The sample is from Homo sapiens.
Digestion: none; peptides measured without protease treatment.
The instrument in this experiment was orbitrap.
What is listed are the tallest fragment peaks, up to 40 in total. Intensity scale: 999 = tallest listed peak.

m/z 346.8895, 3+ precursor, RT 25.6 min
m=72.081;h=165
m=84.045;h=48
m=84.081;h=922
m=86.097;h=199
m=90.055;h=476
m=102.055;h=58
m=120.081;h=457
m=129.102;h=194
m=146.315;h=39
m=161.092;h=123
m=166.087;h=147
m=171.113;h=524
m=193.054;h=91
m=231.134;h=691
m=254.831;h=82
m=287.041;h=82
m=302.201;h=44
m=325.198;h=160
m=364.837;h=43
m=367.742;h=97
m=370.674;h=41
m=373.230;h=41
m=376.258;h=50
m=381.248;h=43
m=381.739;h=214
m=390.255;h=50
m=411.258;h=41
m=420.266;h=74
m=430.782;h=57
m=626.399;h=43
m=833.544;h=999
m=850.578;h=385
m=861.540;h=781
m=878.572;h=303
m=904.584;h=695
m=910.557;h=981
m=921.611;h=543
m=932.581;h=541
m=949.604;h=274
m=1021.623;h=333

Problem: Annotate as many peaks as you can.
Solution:
| m/z | ion |
|---|---|
| 72.081 | immonium V |
| 84.045 | immonium Q-NH3 |
| 84.081 | immonium K-NH3 |
| 86.097 | immonium L/I |
| 90.055 | y1 |
| 120.081 | b2-H2O++ |
| 161.092 | y2 |
| 171.113 | internal-VA |
| 325.198 | b5-NH3++ |
| 381.248 | b6-H2O++ |
| 381.739 | b6-NH3++ |
| 390.255 | b6++ |
| 430.782 | b7-H2O++ |
| 626.399 | y6 |
| 850.578 | a7 |
| 861.540 | b7-NH3 |
| 878.572 | b7 |
| 910.557 | y8 |
| 921.611 | a8 |
| 932.581 | b8-NH3 |
| 949.604 | b8 |

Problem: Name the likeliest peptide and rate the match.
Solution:
1. KQRPRLVAA (confidence 0.99)

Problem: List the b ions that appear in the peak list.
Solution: b6, b7 and b8.

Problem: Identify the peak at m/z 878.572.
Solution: At m/z 878.572: b7, corresponding to the first 7 residues (KQRPRLV), charge 1+.

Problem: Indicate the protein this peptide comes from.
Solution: Protein ecdysoneless homolog (ECD, O95905), residues 222 to 230.

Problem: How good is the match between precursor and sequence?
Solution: Error +0.8 ppm vs. calculated m/z 346.8892.